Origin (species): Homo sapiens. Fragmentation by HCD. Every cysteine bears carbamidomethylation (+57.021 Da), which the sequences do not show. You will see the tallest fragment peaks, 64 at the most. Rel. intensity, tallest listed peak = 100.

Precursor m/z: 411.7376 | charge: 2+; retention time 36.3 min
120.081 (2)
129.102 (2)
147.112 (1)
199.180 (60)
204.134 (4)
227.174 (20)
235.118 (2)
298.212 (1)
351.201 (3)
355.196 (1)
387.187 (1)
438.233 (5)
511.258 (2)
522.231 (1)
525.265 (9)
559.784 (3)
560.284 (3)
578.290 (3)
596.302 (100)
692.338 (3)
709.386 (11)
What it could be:
1. LIASSFGK (almost certain)
Chemical formula: C38H63N9O11
Monoisotopic mass: 821.4647 Da
Protein match: 4'-phosphopantetheine phosphatase (PANK4, Q9NVE7)
Location: 271-278
Peak labels: 147.112: y1 | 204.134: y2 | 351.201: y3 | 438.233: y4 | 525.265: y5 | 596.302: y6 | 709.386: y7 | 355.196: y7 2+ | 227.174: b2 | 298.212: b3 | 129.102: y1-H2O | 578.290: y6-H2O | 199.180: a2 | 120.081: imm(F)